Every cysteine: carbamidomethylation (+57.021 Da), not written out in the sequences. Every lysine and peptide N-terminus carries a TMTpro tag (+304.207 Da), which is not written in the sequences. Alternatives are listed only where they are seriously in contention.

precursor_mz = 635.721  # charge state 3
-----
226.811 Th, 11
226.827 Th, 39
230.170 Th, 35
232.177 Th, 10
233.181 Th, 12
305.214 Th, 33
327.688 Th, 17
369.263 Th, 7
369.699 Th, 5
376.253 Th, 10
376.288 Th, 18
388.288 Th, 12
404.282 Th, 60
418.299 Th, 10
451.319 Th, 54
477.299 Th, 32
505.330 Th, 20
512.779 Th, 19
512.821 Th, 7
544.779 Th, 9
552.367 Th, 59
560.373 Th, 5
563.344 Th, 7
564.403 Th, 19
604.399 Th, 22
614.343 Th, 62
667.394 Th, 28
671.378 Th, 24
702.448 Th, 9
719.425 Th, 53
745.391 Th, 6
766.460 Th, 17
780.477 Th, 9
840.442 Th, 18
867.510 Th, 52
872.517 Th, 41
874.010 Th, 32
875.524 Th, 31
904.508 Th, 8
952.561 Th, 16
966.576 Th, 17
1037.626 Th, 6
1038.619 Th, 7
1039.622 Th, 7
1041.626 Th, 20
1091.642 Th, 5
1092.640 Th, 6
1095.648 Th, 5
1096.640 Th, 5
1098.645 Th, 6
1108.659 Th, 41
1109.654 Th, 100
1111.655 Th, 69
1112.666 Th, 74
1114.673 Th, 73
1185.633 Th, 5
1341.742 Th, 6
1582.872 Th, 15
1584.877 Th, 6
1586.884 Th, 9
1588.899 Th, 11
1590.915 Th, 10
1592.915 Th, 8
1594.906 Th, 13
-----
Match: KTDATTDLK
Chance of being right: 0.99
PTMs: only the fixed ones
Molecular formula: C65[13C]21H148N14[15N]6O26
Calculated monoisotopic mass: 1904.1400 Da
Bonds covered: 6 of 8
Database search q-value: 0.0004
From protein: Hypothetical transmembrane ptotein yneE (yneE, Q6MLK6)
Position in protein: 139-147
Species: Bdellovibrio bacteriovorus
Precursor neutral mass: 1904.141 Da
Residues the ladder does not order: T2-D3, T6-D7
Fragment annotation: 305.214 is intact tag | 369.263 is b1^2 | 451.319 is y1 | 477.299 is b3^2 | 512.821 is b4^2 | 563.344 is b5^2 | 564.403 is y2 | 671.378 is b7^2 | 780.477 is y4 | 952.561 is y6 | 1341.742 is b7

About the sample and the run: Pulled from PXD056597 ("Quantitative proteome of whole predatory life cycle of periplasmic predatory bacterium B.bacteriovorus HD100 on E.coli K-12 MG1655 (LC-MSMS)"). Sample species: Bdellovibrio bacteriovorus HD100. The sample: strain: HD100 and K-12 MG1655; material: cell pellet; genotype: wild type; medium: Ca/HEPES buffer. Digestion protease: trypsin. The peptides were measured on Orbitrap Fusion Lumos.